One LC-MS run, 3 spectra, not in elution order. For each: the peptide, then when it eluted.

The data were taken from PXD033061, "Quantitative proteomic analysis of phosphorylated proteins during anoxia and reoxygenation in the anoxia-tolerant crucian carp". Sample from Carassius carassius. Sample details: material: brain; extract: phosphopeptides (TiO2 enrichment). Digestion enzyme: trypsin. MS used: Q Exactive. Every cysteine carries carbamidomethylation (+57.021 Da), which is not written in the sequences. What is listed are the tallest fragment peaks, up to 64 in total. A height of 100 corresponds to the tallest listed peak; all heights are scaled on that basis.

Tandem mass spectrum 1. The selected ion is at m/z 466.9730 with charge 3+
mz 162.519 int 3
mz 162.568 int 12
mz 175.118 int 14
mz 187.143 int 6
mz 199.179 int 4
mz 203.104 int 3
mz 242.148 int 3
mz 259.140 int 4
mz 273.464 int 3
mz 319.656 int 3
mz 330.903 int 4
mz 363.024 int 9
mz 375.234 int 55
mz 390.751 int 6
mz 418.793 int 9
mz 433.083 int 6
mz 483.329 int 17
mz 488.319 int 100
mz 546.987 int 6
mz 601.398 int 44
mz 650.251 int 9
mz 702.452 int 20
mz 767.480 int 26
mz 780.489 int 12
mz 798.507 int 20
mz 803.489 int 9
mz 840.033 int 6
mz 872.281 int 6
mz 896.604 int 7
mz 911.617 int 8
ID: LKGAILTTLLVTR [firm, 99%]
Marked peaks:
mz 162.519 int 3 id ?
mz 162.568 int 12 id ?
mz 175.118 int 14 id y_1
mz 187.143 int 6 id ?
mz 199.179 int 4 id ?
mz 203.104 int 3 id int(TT)
mz 242.148 int 3 id int(GAI)
mz 259.140 int 4 id y_2-NH3
mz 273.464 int 3 id ?
mz 319.656 int 3 id ?
mz 330.903 int 4 id ?
mz 363.024 int 9 id ?
mz 375.234 int 55 id y_3
mz 390.751 int 6 id b_8-H2O++
mz 418.793 int 9 id ?
mz 433.083 int 6 id ?
mz 483.329 int 17 id b_5
mz 488.319 int 100 id y_4
mz 546.987 int 6 id ?
mz 601.398 int 44 id y_5
mz 650.251 int 9 id ?
mz 702.452 int 20 id y_6
mz 767.480 int 26 id ?
mz 780.489 int 12 id b_8-H2O
mz 798.507 int 20 id b_8
mz 803.489 int 9 id y_7
mz 840.033 int 6 id ?
mz 872.281 int 6 id ?
mz 896.604 int 7 id ?
mz 911.617 int 8 id ?
Elution time: 96.4 minutes

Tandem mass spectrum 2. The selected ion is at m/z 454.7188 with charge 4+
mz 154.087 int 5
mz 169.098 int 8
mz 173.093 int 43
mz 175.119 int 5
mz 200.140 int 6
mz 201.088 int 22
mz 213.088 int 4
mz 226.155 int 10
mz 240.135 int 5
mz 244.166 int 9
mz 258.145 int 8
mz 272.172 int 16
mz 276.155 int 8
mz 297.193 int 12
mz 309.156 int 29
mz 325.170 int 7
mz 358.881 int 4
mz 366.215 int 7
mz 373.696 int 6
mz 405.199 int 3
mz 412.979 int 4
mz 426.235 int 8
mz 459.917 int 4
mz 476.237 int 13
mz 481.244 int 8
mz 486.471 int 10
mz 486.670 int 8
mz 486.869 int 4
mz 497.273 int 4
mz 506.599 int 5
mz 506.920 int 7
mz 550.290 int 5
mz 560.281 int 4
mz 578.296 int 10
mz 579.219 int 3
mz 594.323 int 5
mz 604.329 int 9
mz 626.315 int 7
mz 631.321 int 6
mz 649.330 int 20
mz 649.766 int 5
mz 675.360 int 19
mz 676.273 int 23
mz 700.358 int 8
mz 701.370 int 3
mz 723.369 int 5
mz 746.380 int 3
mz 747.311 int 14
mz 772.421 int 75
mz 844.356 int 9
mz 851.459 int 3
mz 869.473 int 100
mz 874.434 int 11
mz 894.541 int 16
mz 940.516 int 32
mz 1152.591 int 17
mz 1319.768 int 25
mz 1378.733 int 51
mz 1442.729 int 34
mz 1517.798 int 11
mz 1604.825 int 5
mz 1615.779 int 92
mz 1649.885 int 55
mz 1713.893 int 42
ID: AEPAKS[Phospho]PDAPPAKAEEK [firm, 99%]
Marked peaks:
mz 154.087 int 5 id ?
mz 169.098 int 8 id int(PA)
mz 173.093 int 43 id a_2
mz 175.119 int 5 id ?
mz 200.140 int 6 id int(AK)
mz 201.088 int 22 id b_2
mz 213.088 int 4 id int(PD)
mz 226.155 int 10 id ?
mz 240.135 int 5 id b_5-H2O++
mz 244.166 int 9 id ?
mz 258.145 int 8 id y_7+++
mz 272.172 int 16 id ?
mz 276.155 int 8 id y_2
mz 297.193 int 12 id int(PAK)
mz 309.156 int 29 id ?
mz 325.170 int 7 id ?
mz 358.881 int 4 id ?
mz 366.215 int 7 id ?
mz 373.696 int 6 id ?
mz 405.199 int 3 id y_3
mz 412.979 int 4 id ?
mz 426.235 int 8 id y_8-H2O++
mz 459.917 int 4 id ?
mz 476.237 int 13 id y_4
mz 481.244 int 8 id ?
mz 486.471 int 10 id ?
mz 486.670 int 8 id ?
mz 486.869 int 4 id ?
mz 497.273 int 4 id b_5
mz 506.599 int 5 id ?
mz 506.920 int 7 id y_14+++
mz 550.290 int 5 id ?
mz 560.281 int 4 id ?
mz 578.296 int 10 id ?
mz 579.219 int 3 id ?
mz 594.323 int 5 id int(PPAKAE)
mz 604.329 int 9 id y_5
mz 626.315 int 7 id int(PAKAEE)
mz 631.321 int 6 id ?
mz 649.330 int 20 id ?
mz 649.766 int 5 id ?
mz 675.360 int 19 id y_6
mz 676.273 int 23 id int(PAKS[Phospho]PD)
mz 700.358 int 8 id ?
mz 701.370 int 3 id ?
mz 723.369 int 5 id ?
mz 746.380 int 3 id ?
mz 747.311 int 14 id ?
mz 772.421 int 75 id y_7
mz 844.356 int 9 id ?
mz 851.459 int 3 id y_8-H2O
mz 869.473 int 100 id y_8
mz 874.434 int 11 id ?
mz 894.541 int 16 id ?
mz 940.516 int 32 id y_9
mz 1152.591 int 17 id y_11
mz 1319.768 int 25 id ?
mz 1378.733 int 51 id ?
mz 1442.729 int 34 id b_15-H3PO4
mz 1517.798 int 11 id y_15-H3PO4
mz 1604.825 int 5 id ?
mz 1615.779 int 92 id y_15
mz 1649.885 int 55 id ?
mz 1713.893 int 42 id ?
Elution time: 16.9 minutes

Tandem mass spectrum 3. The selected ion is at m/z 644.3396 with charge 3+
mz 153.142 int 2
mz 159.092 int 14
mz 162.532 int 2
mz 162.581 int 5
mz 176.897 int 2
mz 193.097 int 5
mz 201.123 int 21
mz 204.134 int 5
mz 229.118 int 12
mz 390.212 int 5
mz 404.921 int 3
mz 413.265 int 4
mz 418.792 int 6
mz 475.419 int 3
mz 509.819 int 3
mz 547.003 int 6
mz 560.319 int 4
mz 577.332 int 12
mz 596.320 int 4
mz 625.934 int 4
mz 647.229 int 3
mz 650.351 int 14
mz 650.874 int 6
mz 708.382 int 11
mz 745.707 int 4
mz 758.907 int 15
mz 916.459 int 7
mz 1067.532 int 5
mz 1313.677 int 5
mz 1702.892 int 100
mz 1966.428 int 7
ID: VEWTDAERSAIIGLWGK [firm, 99%]
Marked peaks:
mz 153.142 int 2 id ?
mz 159.092 int 14 id imm(W)
mz 162.532 int 2 id ?
mz 162.581 int 5 id ?
mz 176.897 int 2 id ?
mz 193.097 int 5 id ?
mz 201.123 int 21 id a_2
mz 204.134 int 5 id y_2
mz 229.118 int 12 id b_2
mz 390.212 int 5 id y_3
mz 404.921 int 3 id ?
mz 413.265 int 4 id ?
mz 418.792 int 6 id ?
mz 475.419 int 3 id ?
mz 509.819 int 3 id ?
mz 547.003 int 6 id ?
mz 560.319 int 4 id y_5
mz 577.332 int 12 id ?
mz 596.320 int 4 id ?
mz 625.934 int 4 id ?
mz 647.229 int 3 id ?
mz 650.351 int 14 id ?
mz 650.874 int 6 id y_12++
mz 708.382 int 11 id y_13++
mz 745.707 int 4 id ?
mz 758.907 int 15 id y_14++
mz 916.459 int 7 id y_16++
mz 1067.532 int 5 id ?
mz 1313.677 int 5 id ?
mz 1702.892 int 100 id y_15
mz 1966.428 int 7 id ?
Elution time: 129.6 minutes